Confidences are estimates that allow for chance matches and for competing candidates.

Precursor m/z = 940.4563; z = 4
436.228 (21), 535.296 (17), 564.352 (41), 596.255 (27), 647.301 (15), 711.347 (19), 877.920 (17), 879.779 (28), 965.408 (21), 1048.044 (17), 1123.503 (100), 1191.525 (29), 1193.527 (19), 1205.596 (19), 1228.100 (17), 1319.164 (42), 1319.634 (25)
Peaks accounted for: 436.228 (b4), 535.296 (b5), 596.255 (y11++), 877.920 (y17++), 965.408 (y9), 1048.044 (y20++), 1123.503 (b11), 1191.525 (y11), 1205.596 (y23++), 1228.100 (b24++)
Ranked matches:
#1 AQVHVSEEGGEPEAMLQVLGPKPALPEGTEDTAKED (0.90)
Formula: C160H256N42O60S | Theoretical neutral mass: 3757.7993 Da | Error: -0.8 ppm | Explained intensity: 60% | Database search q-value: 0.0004 | Observed mass: 3757.796 Da | Specificity: one end was not made by the enzyme

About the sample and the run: Organism of origin: Mus musculus. Digested with trypsin. Note that the data were acquired on Orbitrap Exploris 480 with HCD fragmentation.